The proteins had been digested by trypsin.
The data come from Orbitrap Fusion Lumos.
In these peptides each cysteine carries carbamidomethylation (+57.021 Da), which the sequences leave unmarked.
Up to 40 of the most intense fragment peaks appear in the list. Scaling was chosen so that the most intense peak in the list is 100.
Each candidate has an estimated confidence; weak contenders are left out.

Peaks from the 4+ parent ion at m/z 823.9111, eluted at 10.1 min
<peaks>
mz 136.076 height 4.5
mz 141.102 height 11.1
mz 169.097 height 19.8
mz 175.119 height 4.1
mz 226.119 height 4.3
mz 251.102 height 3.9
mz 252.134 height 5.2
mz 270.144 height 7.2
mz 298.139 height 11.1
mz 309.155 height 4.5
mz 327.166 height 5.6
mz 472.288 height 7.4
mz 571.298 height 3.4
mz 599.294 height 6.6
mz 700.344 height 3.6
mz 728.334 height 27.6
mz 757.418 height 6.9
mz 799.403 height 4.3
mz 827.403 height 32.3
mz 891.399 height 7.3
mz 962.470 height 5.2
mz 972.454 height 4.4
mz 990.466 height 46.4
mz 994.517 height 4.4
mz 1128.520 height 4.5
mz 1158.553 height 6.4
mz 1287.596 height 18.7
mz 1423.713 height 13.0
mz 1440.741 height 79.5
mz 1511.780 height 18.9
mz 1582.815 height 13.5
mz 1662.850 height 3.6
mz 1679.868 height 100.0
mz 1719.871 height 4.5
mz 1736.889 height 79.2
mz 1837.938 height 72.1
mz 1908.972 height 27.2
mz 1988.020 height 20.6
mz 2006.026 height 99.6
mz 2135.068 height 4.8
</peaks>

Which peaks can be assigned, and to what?
| m/z | ion |
|---|---|
| 1679.868 | y15 |
| 2006.026 | y19 |
| 1440.741 | y12 |
| 1736.889 | y16 |
| 1837.938 | y17 |
| 990.466 | b8 |
| 827.403 | b7 |
| 728.334 | b6 |
| 1908.972 | y18 |
| 1988.020 | y19-H2O |
| 169.097 | b2-H2O |
| 1511.780 | y13 |
| 1287.596 | b11 |
| 1582.815 | y14 |
| 1423.713 | y12-NH3 |
| 298.139 | PAE internal |
| 472.288 | y4 |
| 270.144 | PAT internal |
| 599.294 | b5 |
| 1158.553 | b10 |
| 327.166 | PATG internal |
| 962.470 | a8 |
| 252.134 | PAT-H2O internal |
| 2135.068 | y20 |
| 1719.871 | y16-NH3 |
| 136.076 | imm. Y |
| 994.517 | y19-H2O^2+ |
| 972.454 | b8-H2O |
| 226.119 | GPA internal |
| 799.403 | a7 |
| 175.119 | y1 |
| 700.344 | a6 |
| 1662.850 | y15-NH3 |
| 571.298 | a5 |

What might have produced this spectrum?
* VSFQHEVYPAEPATGPAAPSQELEERPLSR, probability 0.99

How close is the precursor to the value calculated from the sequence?
Compared with the calculated m/z (823.9113), the error amounts to -0.2 ppm.

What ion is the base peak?
m/z 1679.868 is y15: the last 15 residues (PAAPSQELEERPLSR), charge 1+.

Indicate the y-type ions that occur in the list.
y1, y4, y12, y13, y14, y15, y16, y17, y18, y19 and y20.

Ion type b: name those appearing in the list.
b5, b6, b7, b8, b10 and b11.